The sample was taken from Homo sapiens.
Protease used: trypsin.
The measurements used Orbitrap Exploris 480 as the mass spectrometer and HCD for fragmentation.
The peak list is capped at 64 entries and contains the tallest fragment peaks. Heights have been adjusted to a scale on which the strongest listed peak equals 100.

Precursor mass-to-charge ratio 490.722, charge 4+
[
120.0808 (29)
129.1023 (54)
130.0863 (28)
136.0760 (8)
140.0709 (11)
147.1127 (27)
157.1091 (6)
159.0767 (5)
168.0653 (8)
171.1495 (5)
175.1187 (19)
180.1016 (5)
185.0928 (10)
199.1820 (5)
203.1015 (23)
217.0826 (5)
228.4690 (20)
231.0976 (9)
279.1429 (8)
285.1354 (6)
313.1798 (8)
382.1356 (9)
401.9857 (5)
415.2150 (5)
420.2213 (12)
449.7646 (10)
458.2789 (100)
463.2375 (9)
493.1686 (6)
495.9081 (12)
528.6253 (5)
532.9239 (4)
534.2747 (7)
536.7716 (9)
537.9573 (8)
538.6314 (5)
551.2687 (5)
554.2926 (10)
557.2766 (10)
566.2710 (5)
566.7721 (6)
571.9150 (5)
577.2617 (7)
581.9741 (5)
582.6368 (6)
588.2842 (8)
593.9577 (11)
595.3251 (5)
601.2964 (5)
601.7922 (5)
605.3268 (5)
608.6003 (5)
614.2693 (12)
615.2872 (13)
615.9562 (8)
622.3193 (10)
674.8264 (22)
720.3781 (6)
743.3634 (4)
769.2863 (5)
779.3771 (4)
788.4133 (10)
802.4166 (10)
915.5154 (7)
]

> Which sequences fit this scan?
* TEDEHFEFHSRPCPTK: very high, 99%

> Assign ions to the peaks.
ion	m/z
y(1)	147.1127
y(7)	788.4133
y(8) 2+	463.2375
y(9) 2+	536.7716
y(10) 2+	601.2964
y(11) 2+	674.8264
y(12) 2+	743.3634
y(12) 3+	495.9081
y(14) 3+	577.2617
b(2)	231.0976
y(1)-H2O	129.1023
y(1)-NH3	130.0863
a(2)	203.1015
int. DEH	382.1356
immonium F	120.0808

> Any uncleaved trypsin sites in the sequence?
None were missed.